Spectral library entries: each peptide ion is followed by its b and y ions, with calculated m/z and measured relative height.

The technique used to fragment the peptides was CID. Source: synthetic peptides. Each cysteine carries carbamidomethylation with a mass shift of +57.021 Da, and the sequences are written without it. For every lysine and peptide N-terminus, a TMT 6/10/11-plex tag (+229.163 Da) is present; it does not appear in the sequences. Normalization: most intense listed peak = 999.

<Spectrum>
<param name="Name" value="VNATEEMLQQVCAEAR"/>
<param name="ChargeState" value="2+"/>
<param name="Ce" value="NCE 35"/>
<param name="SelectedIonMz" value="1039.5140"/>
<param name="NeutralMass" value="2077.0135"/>
<mz_array>1903.909 1832.872 1749.789 1703.829 1635.746 1632.792 1564.709 1472.762 1463.662 1373.693 1334.619 1245.635 1205.577 1117.576 1074.536 1004.492 961.452 875.398 873.452 833.393 818.377 782.858 744.409 732.334 705.335 667.813 615.366 606.266 603.292 514.319 446.236 443.282 375.199 329.239</mz_array>
<intensity_array>196 250 714 107 285 107 464 375 446 482 749 678 856 803 518 856 839 89 999 518 18 18 535 54 321 36 303 303 54 339 89 392 54 250</intensity_array>
<assignment>"b15" "b14" "y15" "b13" "y14" "b12" "y13" "b11" "y12" "b10" "y11" "b9" "y10" "b8" "y9" "b7" "y8" "y15^2" "b6" "y7" "y14^2" "y13^2" "b5" "y12^2" "y6" "y11^2" "b4" "y5" "y10^2" "b3" "y4" "b2" "y3" "b1"</assignment>
</Spectrum>

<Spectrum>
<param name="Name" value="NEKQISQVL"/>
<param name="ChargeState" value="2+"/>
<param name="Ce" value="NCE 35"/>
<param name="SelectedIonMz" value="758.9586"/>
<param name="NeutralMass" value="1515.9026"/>
<mz_array>1173.704 1158.688 1071.656 1044.661 958.572 830.514 693.411 643.877 579.848 536.332 522.834 479.790 473.256 344.213</mz_array>
<intensity_array>10 30 40 50 30 20 919 999 110 170 20 100 40 10</intensity_array>
<assignment>"y8" "b6" "b5" "y7" "b4" "b3" "b8^2" "b7^2" "b6^2" "b5^2" "y7^2" "b4^2" "b2" "b1"</assignment>
</Spectrum>

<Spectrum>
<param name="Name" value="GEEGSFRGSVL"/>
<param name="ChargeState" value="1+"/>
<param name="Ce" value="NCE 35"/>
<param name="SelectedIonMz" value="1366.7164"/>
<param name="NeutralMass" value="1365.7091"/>
<mz_array>1235.622 1136.553 1080.532 1049.521 992.500 951.489 836.399 822.447 765.425 689.330 678.393 602.298 545.277 531.325 416.234</mz_array>
<intensity_array>360 130 50 70 420 729 120 999 30 110 50 50 90 30 40</intensity_array>
<assignment>"b10" "b9" "y10" "b8" "b7" "y9" "b6" "y8" "y7" "b5" "y6" "b4" "b3" "y5" "b2"</assignment>
</Spectrum>